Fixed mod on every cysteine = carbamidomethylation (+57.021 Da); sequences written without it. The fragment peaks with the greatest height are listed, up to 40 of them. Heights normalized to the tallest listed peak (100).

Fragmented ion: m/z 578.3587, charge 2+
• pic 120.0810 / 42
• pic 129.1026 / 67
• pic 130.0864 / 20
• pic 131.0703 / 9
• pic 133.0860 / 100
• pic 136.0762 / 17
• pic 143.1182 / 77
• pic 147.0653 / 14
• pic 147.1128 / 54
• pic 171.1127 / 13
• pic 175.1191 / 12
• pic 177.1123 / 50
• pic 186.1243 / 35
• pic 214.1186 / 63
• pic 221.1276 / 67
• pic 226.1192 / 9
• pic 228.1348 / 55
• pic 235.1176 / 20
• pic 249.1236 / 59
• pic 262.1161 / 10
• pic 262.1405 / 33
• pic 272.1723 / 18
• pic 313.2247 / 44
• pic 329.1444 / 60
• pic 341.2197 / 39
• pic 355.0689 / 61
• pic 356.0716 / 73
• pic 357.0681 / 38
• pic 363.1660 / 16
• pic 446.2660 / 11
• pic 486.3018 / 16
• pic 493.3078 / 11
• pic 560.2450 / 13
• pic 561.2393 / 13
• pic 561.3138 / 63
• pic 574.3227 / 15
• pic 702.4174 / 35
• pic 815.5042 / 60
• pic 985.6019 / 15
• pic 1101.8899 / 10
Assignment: GIGILKQAIDK (0.99)
Elemental formula: C52H94N14O15 | Theoretical neutral mass: 1154.7023 Da | Bonds covered: 8 of 10 | From protein: COP9 signalosome complex subunit 3 (COPS3, Q9UNS2) | Location: 120-130 | Taxon: Homo sapiens | Precursor neutral mass: 1154.703 Da
Annotation:
mz,ion
129.1026,y1-H2O
130.0864,y1-NH3
143.1182,a2
147.1128,y1
171.1127,b2
228.1348,b3
262.1405,y2
313.2247,a4
341.2197,b4
446.2660,y4
493.3078,y9 2+
574.3227,y5
702.4174,y6
815.5042,y7
985.6019,y9

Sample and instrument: The sample material stems from Homo sapiens. The digesting enzyme was trypsin. Dissociation method: HCD.